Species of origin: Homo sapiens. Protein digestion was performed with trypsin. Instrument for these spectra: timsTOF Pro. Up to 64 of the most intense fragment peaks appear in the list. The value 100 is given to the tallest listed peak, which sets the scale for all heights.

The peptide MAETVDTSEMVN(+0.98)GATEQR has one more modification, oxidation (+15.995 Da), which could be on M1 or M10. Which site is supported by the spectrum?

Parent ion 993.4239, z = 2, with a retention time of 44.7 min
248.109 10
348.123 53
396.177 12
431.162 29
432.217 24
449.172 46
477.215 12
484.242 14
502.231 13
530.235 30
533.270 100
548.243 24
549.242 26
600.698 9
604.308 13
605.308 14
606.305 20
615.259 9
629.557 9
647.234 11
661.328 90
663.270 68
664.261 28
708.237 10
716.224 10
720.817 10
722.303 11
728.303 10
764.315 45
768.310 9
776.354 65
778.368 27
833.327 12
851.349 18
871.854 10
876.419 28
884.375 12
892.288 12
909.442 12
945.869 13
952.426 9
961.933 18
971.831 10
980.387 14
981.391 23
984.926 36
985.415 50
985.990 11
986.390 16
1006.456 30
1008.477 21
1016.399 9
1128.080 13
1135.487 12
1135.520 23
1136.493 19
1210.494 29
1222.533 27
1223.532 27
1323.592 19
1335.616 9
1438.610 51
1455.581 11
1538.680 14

The site turns out to be M1: M(+15.99)AETVDTSEMVN(+0.98)GATEQR. On the basis of b3 at 348.123, b6 at 663.270 and y13 at 1438.610, the site that fits is M1, not M10.

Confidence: 0.99
Matched peaks: 432.217: y3, 533.270: y4, 604.308: y5, 661.328: y6, 776.354: y7, 1006.456: y9, 1135.520: y10, 1222.533: y11, 1323.592: y12, 1438.610: y13, 884.375: y16^2+, 348.123: b3, 449.172: b4, 548.243: b5, 663.270: b6, 764.315: b7, 851.349: b8, 980.387: b9, 1210.494: b11, 431.162: b4-H2O, 484.242: b5-CH4SO, 530.235: b5-H2O, 833.327: b8-H2O, 984.926: precursor-NH3^2+, 1223.532: y11 iso1